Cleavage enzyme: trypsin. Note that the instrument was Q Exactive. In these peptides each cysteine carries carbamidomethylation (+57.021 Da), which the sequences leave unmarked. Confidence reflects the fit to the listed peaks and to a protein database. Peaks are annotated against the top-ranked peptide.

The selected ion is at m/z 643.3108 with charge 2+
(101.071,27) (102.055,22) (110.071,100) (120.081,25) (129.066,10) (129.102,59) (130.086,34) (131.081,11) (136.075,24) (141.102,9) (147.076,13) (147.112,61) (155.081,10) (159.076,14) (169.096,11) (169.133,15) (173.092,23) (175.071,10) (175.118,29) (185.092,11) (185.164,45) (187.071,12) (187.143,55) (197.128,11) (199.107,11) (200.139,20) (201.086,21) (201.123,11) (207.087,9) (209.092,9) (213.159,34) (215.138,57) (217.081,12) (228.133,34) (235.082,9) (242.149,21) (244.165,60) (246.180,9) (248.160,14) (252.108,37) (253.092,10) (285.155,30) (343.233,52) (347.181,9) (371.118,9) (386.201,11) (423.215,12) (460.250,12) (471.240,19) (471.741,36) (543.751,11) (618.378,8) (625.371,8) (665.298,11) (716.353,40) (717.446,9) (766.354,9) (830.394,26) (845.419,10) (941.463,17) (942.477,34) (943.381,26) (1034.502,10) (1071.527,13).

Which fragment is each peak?
147.112 = y1+; 246.180 = y2+; 343.233 = y3+; 1034.502 = y9+; 252.108 = b2+; 665.298 = b6+; 943.381 = b8+; 129.102 = y1-H2O+; 130.086 = y1-NH3+; 235.082 = b2-NH3+; 347.181 = b3-H2O+; 101.071 = imm Q; 110.071 = imm H; 136.075 = imm Y

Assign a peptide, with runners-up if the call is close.
HNLQGDYDPVK
Probability correct: 0.99

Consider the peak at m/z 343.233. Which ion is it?
m/z 343.233, ion y3+, the last 3 residues (PVK), charge 1+.